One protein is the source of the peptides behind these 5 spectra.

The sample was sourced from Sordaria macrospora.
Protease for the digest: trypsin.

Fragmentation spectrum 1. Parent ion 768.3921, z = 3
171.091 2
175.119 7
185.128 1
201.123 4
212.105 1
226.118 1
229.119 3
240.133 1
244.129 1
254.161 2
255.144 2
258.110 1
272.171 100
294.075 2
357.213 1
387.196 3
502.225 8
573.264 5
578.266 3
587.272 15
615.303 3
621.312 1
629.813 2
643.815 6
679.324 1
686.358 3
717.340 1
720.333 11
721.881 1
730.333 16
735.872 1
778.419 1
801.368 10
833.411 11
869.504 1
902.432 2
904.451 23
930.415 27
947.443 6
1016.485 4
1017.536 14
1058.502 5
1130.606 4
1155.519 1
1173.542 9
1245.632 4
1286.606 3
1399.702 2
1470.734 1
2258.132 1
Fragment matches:
ion	m/z
y1	175.119
y2	272.171
y5	573.264
y6	720.333
y7	833.411
y8	904.451
y9	1017.536
y10	1130.606
y11	1245.632
b3	387.196
b4	502.225
b5	615.303
b6	730.333
b7	801.368
b8	930.415
b9	1058.502
b10	1173.542
b10 2+	587.272
b11	1286.606
b11 2+	643.815
b12	1399.702
b13	1470.734
b13 2+	735.872
b18 2+	1016.485
y2-H2O	254.161
y2-NH3	255.144
y14-H2O 2+	778.419
b10-H2O	1155.519
b10-H2O 2+	578.266
internal IA	185.128
internal DL-CO	201.123
internal DL	229.119
internal KD	244.129
internal KDI	357.213
Call: RETDLDAEKDIIALFADDPR (prob. 99%)

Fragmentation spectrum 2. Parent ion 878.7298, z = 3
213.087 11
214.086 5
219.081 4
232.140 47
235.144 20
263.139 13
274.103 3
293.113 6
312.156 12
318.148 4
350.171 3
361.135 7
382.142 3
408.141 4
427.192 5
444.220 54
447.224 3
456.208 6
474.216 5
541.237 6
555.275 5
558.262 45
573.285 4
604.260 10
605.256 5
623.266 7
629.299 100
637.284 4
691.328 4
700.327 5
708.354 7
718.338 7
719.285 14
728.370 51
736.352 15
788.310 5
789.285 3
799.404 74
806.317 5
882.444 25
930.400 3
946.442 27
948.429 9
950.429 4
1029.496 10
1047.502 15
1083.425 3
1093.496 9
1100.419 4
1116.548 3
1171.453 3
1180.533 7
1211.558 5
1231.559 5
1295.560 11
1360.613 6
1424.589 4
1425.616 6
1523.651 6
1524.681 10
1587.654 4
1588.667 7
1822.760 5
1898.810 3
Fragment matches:
ion	m/z
y2	232.140
y4	444.220
y5	558.262
y6	629.299
y7	728.370
y8	799.404
y9	946.442
y10	1093.496
y11	1180.533
y12	1295.560
y13	1424.589
y14	1587.654
y17	1898.810
b2	263.139
b3	350.171
b6	623.266
b7	736.352
b9	948.429
b10	1047.502
y4-NH3	427.192
y5-NH3	541.237
y9-CH4SO	882.444
y11-CH4SO	1116.548
y13-CH4SO	1360.613
b6-H2O	605.256
b7-H2O	718.338
b10-H2O	1029.496
b14-H2O	1523.651
a2	235.144
a7	708.354
internal PD	213.087
internal M[Oxidation]A	219.081
internal TGD	274.103
internal YE	293.113
internal PDV	312.156
internal M[Oxidation]AV	318.148
internal STGD	361.135
internal SFM[Oxidation]	382.142
internal YED	408.141
internal PDVYE	604.260
internal PDVYED	719.285
y14 M+1	1588.667
Call: VYSTGDLPDVYEDSFM[Oxidation]AVANPDGR (prob. 99%)

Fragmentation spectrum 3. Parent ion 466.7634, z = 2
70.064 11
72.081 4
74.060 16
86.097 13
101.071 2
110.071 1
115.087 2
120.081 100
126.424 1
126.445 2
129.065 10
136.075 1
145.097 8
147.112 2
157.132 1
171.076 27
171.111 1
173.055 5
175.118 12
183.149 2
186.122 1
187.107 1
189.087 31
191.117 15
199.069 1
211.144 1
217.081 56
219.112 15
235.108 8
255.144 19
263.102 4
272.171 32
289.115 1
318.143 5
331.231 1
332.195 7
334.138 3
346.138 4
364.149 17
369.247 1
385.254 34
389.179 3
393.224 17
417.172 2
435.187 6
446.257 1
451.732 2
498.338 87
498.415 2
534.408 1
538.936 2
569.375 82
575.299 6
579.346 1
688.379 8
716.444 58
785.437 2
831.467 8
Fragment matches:
ion	m/z
y1	175.118
y2	272.171
y3	385.254
y4	498.338
y5	569.375
y6	716.444
y7	831.467
b2	217.081
b3	364.149
b4	435.187
y2-NH3	255.144
b2-H2O	199.069
b3-H2O	346.138
b4-H2O	417.172
a1	74.060
a2	189.087
internal IP-CO	183.149
internal FA-CO	191.117
internal IP	211.144
internal FA	219.112
internal DF-CO	235.108
internal DF	263.102
internal FAL	332.195
internal DFA	334.138
imm. P	70.064
imm. L/I	86.097
imm. F	120.081
Call: TDFALIPR (prob. 99%)

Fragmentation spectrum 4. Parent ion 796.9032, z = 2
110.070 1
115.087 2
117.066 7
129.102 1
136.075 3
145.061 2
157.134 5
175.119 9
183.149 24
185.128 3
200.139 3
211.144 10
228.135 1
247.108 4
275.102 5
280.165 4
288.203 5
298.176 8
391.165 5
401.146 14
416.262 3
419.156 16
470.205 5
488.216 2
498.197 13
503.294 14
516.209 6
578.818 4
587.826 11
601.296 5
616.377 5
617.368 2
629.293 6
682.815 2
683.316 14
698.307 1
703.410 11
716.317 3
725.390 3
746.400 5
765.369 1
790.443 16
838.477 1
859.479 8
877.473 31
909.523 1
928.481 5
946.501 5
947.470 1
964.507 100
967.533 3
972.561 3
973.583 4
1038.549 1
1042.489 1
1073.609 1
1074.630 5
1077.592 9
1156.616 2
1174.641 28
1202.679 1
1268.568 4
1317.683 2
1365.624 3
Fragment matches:
ion	m/z
y1	175.119
y2	288.203
y3	416.262
y4	503.294
y5	616.377
y6	703.410
y7	790.443
y8	877.473
y9	964.507
y10	1077.592
y11	1174.641
y11 2+	587.826
b2	275.102
b4	419.156
b5	516.209
b6	629.293
y9-H2O	946.501
y11-H2O 2+	578.818
b4-H2O	401.146
b5-H2O	498.197
a2	247.108
a5	488.216
a6	601.296
internal GS-CO	117.066
internal GS	145.061
internal PL-CO	183.149
internal PL	211.144
internal SPL-H2O	280.165
internal SPL	298.176
imm. Y	136.075
Call: [Gln->pyro-Glu]-QYGSPLSSSSLSQLR (prob. 99%)

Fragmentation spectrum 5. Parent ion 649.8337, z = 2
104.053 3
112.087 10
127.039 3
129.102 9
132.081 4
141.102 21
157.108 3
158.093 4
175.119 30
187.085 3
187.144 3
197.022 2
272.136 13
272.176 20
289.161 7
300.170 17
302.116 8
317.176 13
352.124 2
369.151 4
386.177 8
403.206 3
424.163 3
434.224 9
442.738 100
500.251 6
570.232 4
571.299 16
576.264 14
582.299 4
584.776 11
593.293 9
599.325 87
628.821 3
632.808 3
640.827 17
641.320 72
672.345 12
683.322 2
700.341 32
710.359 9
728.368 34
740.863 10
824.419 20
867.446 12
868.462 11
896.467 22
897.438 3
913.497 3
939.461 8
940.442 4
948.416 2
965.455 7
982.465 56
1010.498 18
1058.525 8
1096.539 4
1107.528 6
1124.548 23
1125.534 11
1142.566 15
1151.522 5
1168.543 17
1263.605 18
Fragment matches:
ion	m/z
y1	175.119
y2	289.161
y3	403.206
y5	599.325
y6	728.368
y7 2+	442.738
y8 2+	500.251
y9 2+	593.293
b2	300.170
b4	571.299
b5	700.341
b7	896.467
b8	1010.498
b9	1124.548
y1-H2O	157.108
y1-NH3	158.093
y2-NH3	272.136
y3-NH3	386.177
y5-NH3	582.299
y6-H2O	710.359
y7-NH3	867.446
y7-NH3 2+	434.224
y8-NH3	982.465
y9-NH3	1168.543
y9-NH3 2+	584.776
b9-NH3	1107.528
a2	272.176
a5	672.345
a7	868.462
parent-H2O 2+	640.827
parent-NH3 2+	641.320
internal WD	302.116
imm. R-NH3	112.087
Call: IWDREPVNNR (prob. 99%)

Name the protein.
Cysteine protease (SMACR_08321, A0A8S8ZN70).

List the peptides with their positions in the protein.
IWDREPVNNR (47-56), QYGSPLSSSSLSQLR (75-89), TDFALIPR (194-201), RETDLDAEKDIIALFADDPR (259-278), VYSTGDLPDVYEDSFMAVANPDGR (324-347).

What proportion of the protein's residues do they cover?
They cover 77 of 515 residues (15%).